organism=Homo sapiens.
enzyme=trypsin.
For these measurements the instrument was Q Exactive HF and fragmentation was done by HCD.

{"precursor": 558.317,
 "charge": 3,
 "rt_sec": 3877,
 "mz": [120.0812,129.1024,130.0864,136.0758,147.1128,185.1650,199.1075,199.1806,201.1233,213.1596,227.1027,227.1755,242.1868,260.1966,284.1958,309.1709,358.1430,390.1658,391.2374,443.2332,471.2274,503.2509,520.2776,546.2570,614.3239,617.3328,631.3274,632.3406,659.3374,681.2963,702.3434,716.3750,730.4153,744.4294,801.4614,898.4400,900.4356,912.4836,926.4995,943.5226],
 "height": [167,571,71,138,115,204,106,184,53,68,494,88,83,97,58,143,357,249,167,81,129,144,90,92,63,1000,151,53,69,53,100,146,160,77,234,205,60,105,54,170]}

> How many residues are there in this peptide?
The peptide has 14 residues.

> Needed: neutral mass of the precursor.
In daltons, 1671.929, from (m/z − 1.00728) × 3.

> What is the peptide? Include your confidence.
* LKPEYLQALPEMLK	0.99

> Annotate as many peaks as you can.
y1	147.1128
y2	260.1966
y3	391.2374
y4	520.2776
y5	617.3328
y5++	309.1709
y6	730.4153
y7	801.4614
y12++	716.3750
b2	242.1868
b6	744.4294
b8	943.5226
y1-H2O	129.1024
y1-NH3	130.0864
y4-NH3	503.2509
y8-NH3	912.4836
y11-NH3++	659.3374
b5-NH3	614.3239
b8-NH3	926.4995
int(PE-CO)	199.1075
int(PE)	227.1027
int(PEM)	358.1430
int(PEY)	390.1658
int(LPEM)	471.2274
int(PEYLQA)	702.3434
imm(Y)	136.0758